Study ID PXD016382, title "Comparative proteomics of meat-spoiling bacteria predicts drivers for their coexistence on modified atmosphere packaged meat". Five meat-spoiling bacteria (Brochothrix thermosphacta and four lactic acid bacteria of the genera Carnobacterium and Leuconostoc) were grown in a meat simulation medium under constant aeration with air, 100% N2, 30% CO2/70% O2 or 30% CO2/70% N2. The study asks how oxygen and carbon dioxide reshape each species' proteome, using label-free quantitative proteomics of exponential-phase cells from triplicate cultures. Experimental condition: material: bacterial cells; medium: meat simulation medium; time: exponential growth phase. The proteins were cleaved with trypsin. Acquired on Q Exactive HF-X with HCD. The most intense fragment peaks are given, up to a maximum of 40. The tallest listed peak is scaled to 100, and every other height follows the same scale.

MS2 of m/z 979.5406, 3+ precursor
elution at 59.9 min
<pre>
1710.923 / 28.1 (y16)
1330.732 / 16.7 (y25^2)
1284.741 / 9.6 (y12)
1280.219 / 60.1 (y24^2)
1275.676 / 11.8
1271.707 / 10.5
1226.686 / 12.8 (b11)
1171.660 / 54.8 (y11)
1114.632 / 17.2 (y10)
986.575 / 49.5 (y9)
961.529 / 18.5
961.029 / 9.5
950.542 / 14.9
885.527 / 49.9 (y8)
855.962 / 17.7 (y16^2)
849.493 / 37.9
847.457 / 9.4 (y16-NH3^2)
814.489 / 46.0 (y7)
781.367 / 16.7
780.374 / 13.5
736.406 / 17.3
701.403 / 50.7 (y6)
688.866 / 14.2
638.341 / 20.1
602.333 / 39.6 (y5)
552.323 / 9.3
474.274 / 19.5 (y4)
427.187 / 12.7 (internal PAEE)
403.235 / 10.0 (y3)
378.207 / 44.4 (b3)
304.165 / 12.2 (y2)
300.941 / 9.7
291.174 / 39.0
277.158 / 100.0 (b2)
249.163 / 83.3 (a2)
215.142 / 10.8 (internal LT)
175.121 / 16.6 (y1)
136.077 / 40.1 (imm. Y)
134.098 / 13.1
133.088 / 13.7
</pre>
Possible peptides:
* YLTPSLTTVHIPAEEIGQTALVQAVER | confident
Molecular formula: C131H214N34O42
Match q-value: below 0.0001
Precursor neutral mass: 2935.600 Da
Order taken from the database: Y1-L2, P4-I11, P12-E15